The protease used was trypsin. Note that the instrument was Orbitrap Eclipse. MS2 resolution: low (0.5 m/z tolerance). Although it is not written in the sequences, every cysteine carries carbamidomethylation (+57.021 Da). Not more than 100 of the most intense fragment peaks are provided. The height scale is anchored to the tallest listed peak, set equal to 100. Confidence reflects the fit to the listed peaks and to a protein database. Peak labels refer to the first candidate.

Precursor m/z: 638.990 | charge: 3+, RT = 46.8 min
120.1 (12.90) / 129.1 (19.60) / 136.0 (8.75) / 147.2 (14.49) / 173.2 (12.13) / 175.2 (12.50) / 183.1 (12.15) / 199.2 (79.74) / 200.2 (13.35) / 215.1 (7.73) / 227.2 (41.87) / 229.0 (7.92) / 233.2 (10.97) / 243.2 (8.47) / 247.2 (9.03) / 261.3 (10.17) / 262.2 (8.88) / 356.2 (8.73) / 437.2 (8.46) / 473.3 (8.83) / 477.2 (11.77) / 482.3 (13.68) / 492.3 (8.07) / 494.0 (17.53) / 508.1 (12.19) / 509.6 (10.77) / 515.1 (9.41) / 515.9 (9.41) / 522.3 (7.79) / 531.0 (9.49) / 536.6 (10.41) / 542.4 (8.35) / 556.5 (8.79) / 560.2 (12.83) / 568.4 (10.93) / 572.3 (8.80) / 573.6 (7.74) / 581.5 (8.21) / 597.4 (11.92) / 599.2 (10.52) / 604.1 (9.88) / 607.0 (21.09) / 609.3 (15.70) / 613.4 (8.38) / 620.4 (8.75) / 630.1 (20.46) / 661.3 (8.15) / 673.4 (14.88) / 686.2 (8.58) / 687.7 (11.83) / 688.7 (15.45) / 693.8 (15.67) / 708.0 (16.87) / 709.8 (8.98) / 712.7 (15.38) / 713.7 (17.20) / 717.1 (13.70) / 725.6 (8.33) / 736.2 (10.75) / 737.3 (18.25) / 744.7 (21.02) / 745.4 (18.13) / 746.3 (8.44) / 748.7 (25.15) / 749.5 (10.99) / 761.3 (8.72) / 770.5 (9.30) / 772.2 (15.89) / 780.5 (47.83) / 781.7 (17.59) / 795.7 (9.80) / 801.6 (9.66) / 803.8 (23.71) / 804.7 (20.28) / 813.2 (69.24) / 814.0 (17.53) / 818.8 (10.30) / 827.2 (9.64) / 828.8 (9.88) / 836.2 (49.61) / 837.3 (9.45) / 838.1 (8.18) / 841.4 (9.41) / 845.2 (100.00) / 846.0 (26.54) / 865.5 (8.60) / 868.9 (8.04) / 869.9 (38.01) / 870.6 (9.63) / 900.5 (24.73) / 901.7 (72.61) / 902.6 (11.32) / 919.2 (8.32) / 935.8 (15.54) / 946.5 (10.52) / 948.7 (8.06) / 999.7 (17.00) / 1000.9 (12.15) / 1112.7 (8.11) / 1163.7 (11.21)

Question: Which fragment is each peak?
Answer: {"y1": 147.2, "y5": 609.3, "y6": 737.3, "y7": 900.5, "y8": 999.7, "y9": 1112.7, "y13^2+": 780.5, "y14^2+": 845.2, "y15^2+": 901.7, "b2": 227.2, "b3": 356.2, "y14-18^2+": 836.2, "a2": 199.2, "immonium Y": 136.0}

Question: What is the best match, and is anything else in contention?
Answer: ILEANM(ox)DIVYKDM(ox)VTK
Conf.: 0.99

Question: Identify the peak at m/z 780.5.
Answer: m/z 780.5 is y13^2+: the last 13 residues (ANMDIVYKDMVTK), charge 2+.